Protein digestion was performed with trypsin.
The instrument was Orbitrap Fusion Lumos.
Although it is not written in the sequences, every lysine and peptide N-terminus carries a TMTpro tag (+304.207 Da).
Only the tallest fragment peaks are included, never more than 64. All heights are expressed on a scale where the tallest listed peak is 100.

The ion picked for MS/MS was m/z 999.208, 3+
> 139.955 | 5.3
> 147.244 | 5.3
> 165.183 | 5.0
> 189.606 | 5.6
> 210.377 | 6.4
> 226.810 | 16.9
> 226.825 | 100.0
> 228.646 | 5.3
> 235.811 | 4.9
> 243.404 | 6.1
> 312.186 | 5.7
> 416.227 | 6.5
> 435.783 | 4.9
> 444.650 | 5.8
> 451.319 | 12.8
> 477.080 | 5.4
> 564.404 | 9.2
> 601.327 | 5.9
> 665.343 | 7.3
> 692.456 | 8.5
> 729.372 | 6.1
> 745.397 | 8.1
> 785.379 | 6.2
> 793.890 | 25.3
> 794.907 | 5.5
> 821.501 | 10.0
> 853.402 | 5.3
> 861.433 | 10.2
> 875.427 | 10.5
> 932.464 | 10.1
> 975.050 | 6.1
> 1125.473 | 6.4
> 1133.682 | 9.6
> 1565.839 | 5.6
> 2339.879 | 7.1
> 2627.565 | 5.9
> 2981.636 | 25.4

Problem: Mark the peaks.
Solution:
y1	451.319
y2	564.404
y3	692.456
y4	821.501
y7	1133.682
b4^2+	416.227
b8^2+	665.343
b9^2+	729.372
b10^2+	793.890
b11^2+	875.427
b10-NH3^2+	785.379

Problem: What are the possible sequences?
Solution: QNFHLQQEQEYLAQLEQLK 99%

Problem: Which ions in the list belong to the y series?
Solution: y1, y2, y3, y4 and y7.

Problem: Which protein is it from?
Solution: histidine kinase (Bd1506, Q6MMW7), residues 376 to 394.

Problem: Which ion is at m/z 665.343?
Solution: The peak at m/z 665.343 is assigned to b8^2+, which represents the first 8 residues (QNFHLQQE), charge 2+.

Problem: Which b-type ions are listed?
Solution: b4, b8, b9, b10 and b11.